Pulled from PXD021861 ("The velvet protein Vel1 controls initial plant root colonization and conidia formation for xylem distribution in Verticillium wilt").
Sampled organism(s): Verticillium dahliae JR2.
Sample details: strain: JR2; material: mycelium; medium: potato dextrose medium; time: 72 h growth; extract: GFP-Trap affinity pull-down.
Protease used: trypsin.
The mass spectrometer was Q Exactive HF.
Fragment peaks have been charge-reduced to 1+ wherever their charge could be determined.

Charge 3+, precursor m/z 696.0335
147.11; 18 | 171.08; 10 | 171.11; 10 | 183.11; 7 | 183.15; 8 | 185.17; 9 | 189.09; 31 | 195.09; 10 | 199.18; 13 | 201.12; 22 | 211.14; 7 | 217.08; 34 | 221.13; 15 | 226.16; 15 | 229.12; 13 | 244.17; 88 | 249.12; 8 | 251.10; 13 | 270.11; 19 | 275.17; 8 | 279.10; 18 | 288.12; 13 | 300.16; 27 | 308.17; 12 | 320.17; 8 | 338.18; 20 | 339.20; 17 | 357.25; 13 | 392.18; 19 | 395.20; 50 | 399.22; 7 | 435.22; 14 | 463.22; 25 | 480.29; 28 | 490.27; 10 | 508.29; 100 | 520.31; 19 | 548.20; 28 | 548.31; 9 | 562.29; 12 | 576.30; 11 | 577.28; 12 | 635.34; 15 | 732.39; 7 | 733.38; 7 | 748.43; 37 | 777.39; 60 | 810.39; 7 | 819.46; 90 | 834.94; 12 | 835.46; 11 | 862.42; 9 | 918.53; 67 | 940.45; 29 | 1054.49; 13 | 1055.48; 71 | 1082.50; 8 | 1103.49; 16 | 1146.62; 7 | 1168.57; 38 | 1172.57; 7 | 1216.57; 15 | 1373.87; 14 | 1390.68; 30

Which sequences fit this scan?
SLHGLPGDYN[+0.9840]LVALDYLPK
Estimated probability: 0.98
Not ruled out: none

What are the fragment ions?
- y1, 147.11
- internal GL, 171.11
- b2-H2O, 183.11
- internal LP-CO, 183.15
- internal HG, 195.09
- b2, 201.12
- internal LP, 211.14
- y2-H2O, 226.16
- internal N[+0.9840]L, 229.12
- y2, 244.17
- internal DY-CO, 251.10
- internal PGD, 270.11
- internal DY, 279.10
- internal ALD, 300.16
- internal LHG, 308.17
- b3-H2O, 320.17
- b3, 338.18
- y3, 357.25
- internal YN[+0.9840]L, 392.18
- b4, 395.20
- internal N[+0.9840]LVA, 399.22
- internal ALDY, 463.22
- a5, 480.29
- b5-H2O, 490.27
- b5, 508.29
- y4, 520.31
- internal PGDYN[+0.9840], 548.20
- y5, 635.34
- y6, 748.43
- b8, 777.39
- y7, 819.46
- y8, 918.53
- b9, 940.45
- b10, 1055.48
- b11, 1168.57

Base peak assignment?
That's b5 at m/z 508.29, in other words the first 5 residues (SLHGL), charge 1+.